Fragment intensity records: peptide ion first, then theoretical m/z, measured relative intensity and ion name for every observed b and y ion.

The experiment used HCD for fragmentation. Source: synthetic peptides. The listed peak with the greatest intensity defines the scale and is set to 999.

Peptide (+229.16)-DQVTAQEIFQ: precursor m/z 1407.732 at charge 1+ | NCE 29
345.20 ... 250 [b1] | 473.26 ... 140 [b2] | 572.32 ... 270 [b3] | 673.37 ... 340 [b4] | 744.41 ... 400 [b5] | 872.47 ... 440 [b6] | 1001.51 ... 999 [b7] | 1114.59 ... 979 [b8] | 1261.66 ... 559 [b9]

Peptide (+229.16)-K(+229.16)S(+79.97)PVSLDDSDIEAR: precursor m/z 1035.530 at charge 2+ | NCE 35
175.12 ... 490 [y1] | 246.16 ... 979 [y2] | 375.20 ... 70 [y3] | 488.28 ... 999 [y4] | 587.43 ... 480 [b1] | 603.31 ... 50 [y5] | 690.34 ... 789 [y6] | 805.37 ... 490 [y7] | 920.40 ... 60 [y8] | 1033.48 ... 80 [y9]
1120.51 ... 110 [y10] | 1316.63 ... 410 [y12]

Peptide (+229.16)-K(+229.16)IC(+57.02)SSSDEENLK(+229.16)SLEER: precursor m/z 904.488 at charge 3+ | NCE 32
175.12 ... 533 [y1] | 304.16 ... 666 [y2] | 495.79 ... 67 [y6 2+] | 587.43 ... 200 [b1] | 609.36 ... 333 [y8 2+] | 618.84 ... 266 [b7 2+] | 633.32 ... 200 [y5] | 673.88 ... 266 [y9 2+] | 683.36 ... 133 [b8 2+] | 700.51 ... 67 [b2]
738.40 ... 999 [y10 2+] | 747.88 ... 67 [b9 2+] | 804.90 ... 133 [b10 2+] | 861.44 ... 67 [b11 2+] | 882.94 ... 133 [y13 2+] | 926.46 ... 67 [y14 2+] | 1006.48 ... 200 [y15 2+] | 1040.07 ... 200 [b12 2+] | 1063.02 ... 200 [y16 2+] | 1083.59 ... 133 [b13 2+]
1140.13 ... 67 [b14 2+] | 1204.65 ... 599 [b15 2+] | 1217.71 ... 67 [y8] | 1236.67 ... 466 [b7] | 1269.17 ... 666 [b16 2+] | 1365.71 ... 133 [b8] | 1475.79 ... 67 [y10] | 1494.75 ... 67 [b9]

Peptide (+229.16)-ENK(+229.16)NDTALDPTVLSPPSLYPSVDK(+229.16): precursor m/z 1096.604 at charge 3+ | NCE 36
359.21 ... 20 [b1] | 376.28 ... 170 [y1] | 387.73 ... 20 [y5 2+] | 491.30 ... 60 [y2] | 530.30 ... 230 [b5 2+] | 580.82 ... 40 [b6 2+] | 590.37 ... 20 [y3] | 616.34 ... 110 [b7 2+] | 617.85 ... 20 [y9 2+] | 666.37 ... 310 [y10 2+]
672.88 ... 100 [b8 2+] | 677.40 ... 30 [y4] | 730.39 ... 999 [b9 2+] | 774.46 ... 519 [y5] | 778.92 ... 40 [b10 2+] | 829.44 ... 200 [b11 2+] | 878.98 ... 110 [b12 2+] | 935.52 ... 60 [b13 2+] | 937.52 ... 130 [y6] | 944.56 ... 10 [b4]
979.04 ... 30 [b14 2+] | 1050.60 ... 40 [y7] | 1059.58 ... 70 [b5] | 1064.59 ... 10 [y18 2+] | 1137.64 ... 50 [y8] | 1160.63 ... 20 [b6] | 1231.67 ... 50 [b7] | 1234.69 ... 120 [y9] | 1331.74 ... 270 [y10] | 1344.75 ... 50 [b8]
1418.77 ... 70 [y11] | 1459.78 ... 210 [b9] | 1531.86 ... 20 [y12]